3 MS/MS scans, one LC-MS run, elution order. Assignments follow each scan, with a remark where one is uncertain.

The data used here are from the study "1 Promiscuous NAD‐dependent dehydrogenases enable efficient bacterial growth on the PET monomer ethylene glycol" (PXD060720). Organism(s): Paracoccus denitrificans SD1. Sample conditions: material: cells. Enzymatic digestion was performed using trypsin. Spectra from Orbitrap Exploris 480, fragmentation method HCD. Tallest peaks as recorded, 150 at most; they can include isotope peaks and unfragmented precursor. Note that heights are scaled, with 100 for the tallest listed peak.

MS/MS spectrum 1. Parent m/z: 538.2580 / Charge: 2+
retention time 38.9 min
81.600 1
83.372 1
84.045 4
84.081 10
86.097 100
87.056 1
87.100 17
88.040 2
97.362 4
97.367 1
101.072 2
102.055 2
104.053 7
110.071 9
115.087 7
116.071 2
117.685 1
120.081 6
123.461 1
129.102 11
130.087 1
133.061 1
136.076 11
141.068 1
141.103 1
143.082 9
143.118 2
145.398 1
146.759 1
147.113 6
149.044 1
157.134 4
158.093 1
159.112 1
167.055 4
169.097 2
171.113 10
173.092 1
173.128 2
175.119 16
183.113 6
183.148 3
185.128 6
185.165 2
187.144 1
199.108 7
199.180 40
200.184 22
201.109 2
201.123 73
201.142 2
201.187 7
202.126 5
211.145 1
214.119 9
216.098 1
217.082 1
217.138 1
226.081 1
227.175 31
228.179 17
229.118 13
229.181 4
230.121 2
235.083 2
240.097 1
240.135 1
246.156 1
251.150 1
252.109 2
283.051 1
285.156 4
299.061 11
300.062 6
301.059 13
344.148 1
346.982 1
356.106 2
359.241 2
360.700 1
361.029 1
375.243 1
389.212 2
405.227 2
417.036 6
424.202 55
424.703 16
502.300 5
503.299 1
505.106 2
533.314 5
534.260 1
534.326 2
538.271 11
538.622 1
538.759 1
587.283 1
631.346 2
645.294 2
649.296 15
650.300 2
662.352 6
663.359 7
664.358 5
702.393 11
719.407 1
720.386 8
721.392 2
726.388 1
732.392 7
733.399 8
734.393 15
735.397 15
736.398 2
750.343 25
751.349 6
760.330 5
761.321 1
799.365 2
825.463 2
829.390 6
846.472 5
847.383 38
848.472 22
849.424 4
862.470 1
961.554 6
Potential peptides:
1) DLPTDEVMR | good
Chemical formula: C44H74N12O17S
Precursor mass error: -0.1 ppm
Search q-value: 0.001
Residues the ladder does not order: D1-L2, D5-E6, V7-M8
Assigned peaks: 84.05 = imm E-H2O, 86.10 = imm L/I, 87.10 = imm L/I M+1, 88.04 = a1, 102.06 = imm E, 104.05 = imm M, 158.09 = y1-NH3, 171.11 = internal PT-CO, 175.12 = y1, 183.15 = internal LP-CO, 199.11 = internal PT, 201.12 = a2, 202.13 = a2 M+1, 211.15 = internal LP, 217.08 = internal TD, 229.12 = b2, 230.12 = b2 M+1, 405.23 = y3, 424.20 = y7++, 424.70 = y7++ M+1, 649.30 = y5, 650.30 = y5 M+1, 750.34 = y6, 751.35 = y6 M+1, 829.39 = y7-H2O

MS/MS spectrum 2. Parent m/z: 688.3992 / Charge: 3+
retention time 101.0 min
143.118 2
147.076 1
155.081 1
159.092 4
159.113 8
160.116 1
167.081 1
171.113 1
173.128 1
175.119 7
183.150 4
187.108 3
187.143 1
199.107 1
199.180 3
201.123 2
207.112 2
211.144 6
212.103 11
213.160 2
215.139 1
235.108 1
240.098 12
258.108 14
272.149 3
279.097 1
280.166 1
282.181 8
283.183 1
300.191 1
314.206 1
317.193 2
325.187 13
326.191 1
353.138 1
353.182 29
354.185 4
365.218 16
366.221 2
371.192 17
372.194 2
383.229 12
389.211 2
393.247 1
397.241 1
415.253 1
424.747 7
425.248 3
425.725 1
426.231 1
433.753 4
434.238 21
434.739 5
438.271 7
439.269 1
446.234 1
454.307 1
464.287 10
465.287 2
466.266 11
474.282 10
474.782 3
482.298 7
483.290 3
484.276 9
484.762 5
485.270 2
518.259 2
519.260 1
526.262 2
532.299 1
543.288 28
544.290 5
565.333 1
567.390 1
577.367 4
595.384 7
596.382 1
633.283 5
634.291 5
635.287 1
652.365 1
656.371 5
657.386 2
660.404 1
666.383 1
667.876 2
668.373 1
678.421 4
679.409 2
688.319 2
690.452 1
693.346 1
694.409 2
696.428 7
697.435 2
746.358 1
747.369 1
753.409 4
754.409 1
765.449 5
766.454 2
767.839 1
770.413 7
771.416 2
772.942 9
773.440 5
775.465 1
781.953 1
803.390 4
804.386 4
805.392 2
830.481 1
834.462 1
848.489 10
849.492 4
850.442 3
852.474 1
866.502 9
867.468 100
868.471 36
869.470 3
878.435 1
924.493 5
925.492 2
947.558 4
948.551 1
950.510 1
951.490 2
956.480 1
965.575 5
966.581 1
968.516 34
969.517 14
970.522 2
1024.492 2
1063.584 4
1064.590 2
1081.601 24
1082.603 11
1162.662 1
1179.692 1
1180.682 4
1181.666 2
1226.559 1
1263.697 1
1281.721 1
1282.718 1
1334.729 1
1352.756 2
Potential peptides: unknown

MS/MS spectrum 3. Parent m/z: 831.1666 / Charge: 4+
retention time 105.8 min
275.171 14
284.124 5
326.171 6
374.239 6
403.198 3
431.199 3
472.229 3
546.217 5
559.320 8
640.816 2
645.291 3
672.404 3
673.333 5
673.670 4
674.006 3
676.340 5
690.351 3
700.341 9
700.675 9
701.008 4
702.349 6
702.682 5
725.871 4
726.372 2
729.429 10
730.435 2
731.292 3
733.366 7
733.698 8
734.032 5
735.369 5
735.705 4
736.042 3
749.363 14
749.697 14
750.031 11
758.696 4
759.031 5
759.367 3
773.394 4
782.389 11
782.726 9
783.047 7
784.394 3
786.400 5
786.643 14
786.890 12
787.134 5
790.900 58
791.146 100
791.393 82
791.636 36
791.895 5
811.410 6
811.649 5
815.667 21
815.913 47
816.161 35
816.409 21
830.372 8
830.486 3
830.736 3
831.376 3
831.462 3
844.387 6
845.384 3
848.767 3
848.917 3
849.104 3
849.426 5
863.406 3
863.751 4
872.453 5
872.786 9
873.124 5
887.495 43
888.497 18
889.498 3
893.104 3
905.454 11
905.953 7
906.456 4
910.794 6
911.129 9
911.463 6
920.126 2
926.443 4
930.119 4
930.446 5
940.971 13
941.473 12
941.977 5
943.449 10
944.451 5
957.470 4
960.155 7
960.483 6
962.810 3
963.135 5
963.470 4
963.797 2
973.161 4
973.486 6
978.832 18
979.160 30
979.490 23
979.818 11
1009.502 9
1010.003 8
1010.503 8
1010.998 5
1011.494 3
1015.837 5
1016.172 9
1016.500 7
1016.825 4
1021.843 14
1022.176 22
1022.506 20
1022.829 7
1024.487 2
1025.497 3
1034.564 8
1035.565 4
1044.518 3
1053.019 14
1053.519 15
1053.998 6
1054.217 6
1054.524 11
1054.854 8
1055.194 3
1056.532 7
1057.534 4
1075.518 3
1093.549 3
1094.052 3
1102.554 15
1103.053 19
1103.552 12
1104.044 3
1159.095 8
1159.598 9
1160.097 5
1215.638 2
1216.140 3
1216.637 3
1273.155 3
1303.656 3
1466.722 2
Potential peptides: unknown